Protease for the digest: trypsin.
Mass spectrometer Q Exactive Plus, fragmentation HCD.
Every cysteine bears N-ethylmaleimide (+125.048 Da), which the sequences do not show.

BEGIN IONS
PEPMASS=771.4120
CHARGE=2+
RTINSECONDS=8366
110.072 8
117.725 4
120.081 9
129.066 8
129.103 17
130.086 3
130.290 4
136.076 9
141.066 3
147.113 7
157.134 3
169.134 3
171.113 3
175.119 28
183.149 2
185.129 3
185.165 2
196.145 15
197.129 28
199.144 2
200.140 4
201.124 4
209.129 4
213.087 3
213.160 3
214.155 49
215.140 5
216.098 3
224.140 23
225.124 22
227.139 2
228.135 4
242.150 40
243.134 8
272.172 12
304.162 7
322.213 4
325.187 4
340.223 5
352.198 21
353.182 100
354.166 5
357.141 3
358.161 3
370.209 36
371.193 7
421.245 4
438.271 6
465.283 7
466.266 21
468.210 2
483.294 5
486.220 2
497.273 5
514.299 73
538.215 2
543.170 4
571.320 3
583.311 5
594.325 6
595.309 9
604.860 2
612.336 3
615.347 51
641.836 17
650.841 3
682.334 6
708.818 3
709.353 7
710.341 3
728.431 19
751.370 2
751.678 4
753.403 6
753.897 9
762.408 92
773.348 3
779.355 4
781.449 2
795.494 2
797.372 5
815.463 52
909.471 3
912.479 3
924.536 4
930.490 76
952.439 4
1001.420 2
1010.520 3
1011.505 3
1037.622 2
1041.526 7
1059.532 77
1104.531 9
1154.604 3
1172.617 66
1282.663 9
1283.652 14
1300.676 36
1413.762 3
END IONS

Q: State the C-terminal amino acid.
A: The residue is arginine (R).

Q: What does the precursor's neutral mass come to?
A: Taking the proton mass 1.00728 off the m/z and then multiplying by 2 gives 1540.809 Da.

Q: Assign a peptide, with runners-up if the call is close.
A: QLQLEDSITPIER
Posterior probability: 99%

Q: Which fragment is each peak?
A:
m/z 353.182: b3-NH3
m/z 762.408: parent-H2O 2+
m/z 1059.532: y9
m/z 930.490: y8
m/z 514.299: y4
m/z 1172.617: y10
m/z 815.463: y7
m/z 615.347: y5
m/z 214.155: a2
m/z 242.150: b2
m/z 370.209: b3
m/z 1300.676: y11
m/z 197.129: int IT-H2O
m/z 175.119: y1
m/z 224.140: b2-H2O
m/z 225.124: b2-NH3
m/z 352.198: b3-H2O
m/z 466.266: b4-NH3
m/z 728.431: y6
m/z 641.836: y11-H2O 2+
m/z 1283.652: y11-NH3
m/z 1282.663: y11-H2O
m/z 595.309: b5-NH3
m/z 243.134: int LE
m/z 1041.526: y9-H2O
m/z 304.162: y2
m/z 465.283: b4-H2O
m/z 371.193: int QLE
m/z 709.353: b6-H2O
m/z 594.325: b5-H2O
m/z 497.273: y4-NH3
m/z 797.372: b7-NH3
m/z 215.140: int IT
m/z 483.294: b4
m/z 201.124: int SI
m/z 612.336: b5
m/z 710.341: b6-NH3
m/z 909.471: b8-H2O
m/z 912.479: y8-H2O
m/z 1010.520: b9-H2O
m/z 1154.604: y10-H2O
m/z 650.841: y11 2+
m/z 358.161: int LED
m/z 1011.505: b9-NH3
m/z 1413.762: y12
m/z 486.220: int QLED

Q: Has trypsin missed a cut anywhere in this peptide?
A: No missed sites.

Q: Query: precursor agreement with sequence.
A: Computed m/z 771.4121, giving -0.2 ppm error.

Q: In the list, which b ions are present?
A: b2, b3, b4 and b5.